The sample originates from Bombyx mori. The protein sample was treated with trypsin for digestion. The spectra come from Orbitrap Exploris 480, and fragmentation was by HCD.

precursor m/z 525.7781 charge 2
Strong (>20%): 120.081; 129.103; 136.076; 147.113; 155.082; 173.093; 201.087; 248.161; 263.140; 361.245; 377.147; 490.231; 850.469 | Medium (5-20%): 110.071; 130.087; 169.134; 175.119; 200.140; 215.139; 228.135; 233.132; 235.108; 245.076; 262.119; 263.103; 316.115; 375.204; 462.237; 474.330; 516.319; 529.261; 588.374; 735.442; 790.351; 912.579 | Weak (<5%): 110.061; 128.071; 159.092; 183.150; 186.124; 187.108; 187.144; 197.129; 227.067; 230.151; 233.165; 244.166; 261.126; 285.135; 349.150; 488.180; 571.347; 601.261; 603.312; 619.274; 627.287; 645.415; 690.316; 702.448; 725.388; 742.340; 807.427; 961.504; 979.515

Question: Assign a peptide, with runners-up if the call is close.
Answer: AEDFNIITK
Estimated confidence: 99%
Runners-up: none in contention

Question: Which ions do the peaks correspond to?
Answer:
y1: 147.113
y2: 248.161
y3: 361.245
y4: 474.330
y5: 588.374
y6: 735.442
y7: 850.469
y8: 979.515
b2: 201.087
b3: 316.115
b6: 690.316
y1-H2O: 129.103
y1-NH3: 130.087
y2-H2O: 230.151
y5-NH3: 571.347
y8-H2O: 961.504
a2: 173.093
internal IT-CO: 187.144
internal IT-H2O: 197.129
internal NI-CO: 200.140
internal IT: 215.139
internal ED-H2O: 227.067
internal NI: 228.135
internal DF-CO: 235.108
internal ED: 245.076
internal FN: 262.119
internal DF: 263.103
internal FNI: 375.204
internal DFN: 377.147
internal DFNI: 490.231
imm. F: 120.081

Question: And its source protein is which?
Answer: Apolipophorins (A0A8R2AHC4), residues 1244 to 1252 (other genes whose proteins hold it: 2).

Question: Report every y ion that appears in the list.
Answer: y1, y2, y3, y4, y5, y6, y7 and y8.

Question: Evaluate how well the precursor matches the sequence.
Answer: The mass error is +2.2 ppm, as the calculated m/z is 525.7769.

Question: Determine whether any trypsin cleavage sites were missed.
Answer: None present.